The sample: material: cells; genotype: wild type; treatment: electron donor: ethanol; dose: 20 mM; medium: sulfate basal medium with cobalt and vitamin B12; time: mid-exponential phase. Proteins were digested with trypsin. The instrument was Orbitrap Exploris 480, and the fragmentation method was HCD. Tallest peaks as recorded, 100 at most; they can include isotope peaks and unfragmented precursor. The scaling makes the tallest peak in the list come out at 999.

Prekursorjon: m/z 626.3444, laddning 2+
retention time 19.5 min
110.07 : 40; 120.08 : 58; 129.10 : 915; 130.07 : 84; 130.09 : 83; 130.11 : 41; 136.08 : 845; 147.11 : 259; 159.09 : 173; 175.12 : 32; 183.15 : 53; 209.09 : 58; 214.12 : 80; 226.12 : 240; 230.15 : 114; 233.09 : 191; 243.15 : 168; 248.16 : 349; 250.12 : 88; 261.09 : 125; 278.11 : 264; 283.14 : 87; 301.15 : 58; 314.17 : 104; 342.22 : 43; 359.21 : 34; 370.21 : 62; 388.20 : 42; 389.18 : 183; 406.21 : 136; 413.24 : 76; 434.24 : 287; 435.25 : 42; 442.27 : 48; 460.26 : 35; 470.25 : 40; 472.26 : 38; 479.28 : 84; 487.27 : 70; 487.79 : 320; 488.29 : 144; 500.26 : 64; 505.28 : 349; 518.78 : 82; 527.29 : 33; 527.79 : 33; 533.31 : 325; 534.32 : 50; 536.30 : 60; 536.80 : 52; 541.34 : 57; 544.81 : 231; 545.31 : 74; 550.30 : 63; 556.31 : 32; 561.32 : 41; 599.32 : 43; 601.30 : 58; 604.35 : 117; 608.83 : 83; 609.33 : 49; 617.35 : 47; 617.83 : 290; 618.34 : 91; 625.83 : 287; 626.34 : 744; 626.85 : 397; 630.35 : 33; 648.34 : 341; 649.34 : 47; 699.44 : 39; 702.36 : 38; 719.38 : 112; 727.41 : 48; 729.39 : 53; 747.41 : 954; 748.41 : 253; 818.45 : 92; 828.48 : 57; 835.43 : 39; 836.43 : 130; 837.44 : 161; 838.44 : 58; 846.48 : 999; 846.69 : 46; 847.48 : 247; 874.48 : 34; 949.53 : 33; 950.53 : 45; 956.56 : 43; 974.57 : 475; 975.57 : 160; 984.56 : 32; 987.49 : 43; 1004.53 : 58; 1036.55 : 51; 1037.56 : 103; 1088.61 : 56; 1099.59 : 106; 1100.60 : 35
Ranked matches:
1. YNKVVDVWTK, probability 0.99
Molecular formula: C59H90N14O16
Monoisotopic mass: 1250.6659 Da
Explained intensity: 79%
Precursor neutral mass: 1250.674 Da
Residues whose order the peaks leave open: none
Peak identities:
129.10 y1-H2O
130.09 y1-NH3
130.11 y1-H2O isotope
136.08 Imm-Y
147.11 y1
159.09 Imm-W
230.15 y2-H2O
243.15 int NK
248.16 y2
250.12 a2
261.09 b2-NH3
278.11 b2
314.17 int VVD
342.22 int NKV
388.20 b3-H2O
389.18 b3-NH3
406.21 b3
413.24 int VVDV
434.24 y3
435.25 y3 isotope
442.27 int KVVD
479.28 y8-NH3++
487.27 b4-H2O
487.79 y8++
488.29 y8++ isotope
500.26 int VDVW
505.28 b4
533.31 y4
534.32 y4 isotope
536.30 y9-NH3++
536.80 y9-NH3++ isotope
544.81 y9++
545.31 y9++ isotope
604.35 b5
617.83 p-NH3++
618.34 p-NH3++ isotope
626.34 p++
626.85 p++ isotope
648.34 y5
649.34 y5 isotope
702.36 b6-NH3
719.38 b6
729.39 y6-H2O
747.41 y6
748.41 y6 isotope
818.45 b7
846.48 y7
847.48 y7 isotope
956.56 y8-H2O
974.57 y8
975.57 y8 isotope
987.49 b8-NH3
1004.53 b8
1088.61 y9